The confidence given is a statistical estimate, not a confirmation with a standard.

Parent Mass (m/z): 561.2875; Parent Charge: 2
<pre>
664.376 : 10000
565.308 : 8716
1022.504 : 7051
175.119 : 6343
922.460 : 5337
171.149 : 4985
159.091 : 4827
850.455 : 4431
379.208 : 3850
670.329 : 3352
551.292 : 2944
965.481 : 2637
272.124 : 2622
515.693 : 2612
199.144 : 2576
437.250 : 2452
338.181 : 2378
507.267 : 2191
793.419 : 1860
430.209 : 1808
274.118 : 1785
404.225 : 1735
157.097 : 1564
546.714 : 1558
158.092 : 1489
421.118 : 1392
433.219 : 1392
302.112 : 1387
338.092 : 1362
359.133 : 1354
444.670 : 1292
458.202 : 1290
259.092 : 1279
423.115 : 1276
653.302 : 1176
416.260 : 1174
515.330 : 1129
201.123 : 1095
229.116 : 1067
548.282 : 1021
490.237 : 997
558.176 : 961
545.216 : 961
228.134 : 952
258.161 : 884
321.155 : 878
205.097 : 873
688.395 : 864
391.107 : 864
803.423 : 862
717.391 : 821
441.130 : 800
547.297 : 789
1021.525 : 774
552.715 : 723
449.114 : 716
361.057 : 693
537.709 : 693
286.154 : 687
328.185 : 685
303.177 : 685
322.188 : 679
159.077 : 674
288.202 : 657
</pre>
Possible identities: {"VGDWVQVYR": 0.99}
Elemental formula: C52H76N14O14
Theoretical neutral mass: 1120.5665 Da
Mass error: -5.4 ppm
Matched intensity: 52%
Bond coverage: 8 of 8
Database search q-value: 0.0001
From protein: DNA ligase (ligA, Q5LST6)
Organism: Ruegeria pomeroyi
Precursor neutral mass: 1120.560 Da
Stretches of unproven order: none
Annotation:
ion	m/z
b2	157.10
y1-NH3	158.09
imm W	159.09
y1	175.12
internal VQ	228.13
internal WV-CO	258.16
b3	272.12
internal DW-CO	274.12
internal WV	286.15
internal DW	302.11
y2-NH3	321.16
y2	338.18
internal GDW	359.13
a4	430.21
y3	437.25
b4	458.20
y4-H2O	547.30
y4-NH3	548.28
y4	565.31
y5	664.38
y6	850.46
y7	965.48
y8	1022.50

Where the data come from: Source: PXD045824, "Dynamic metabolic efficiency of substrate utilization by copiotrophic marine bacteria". Species listed for the study: Alteromonas macleodii and Ruegeria pomeroyi DSS-3. Conditions of this sample: strain: DSS-3; material: cells; medium: acetate. Peptides were produced with trypsin as the protease. Instrument used: Orbitrap Fusion.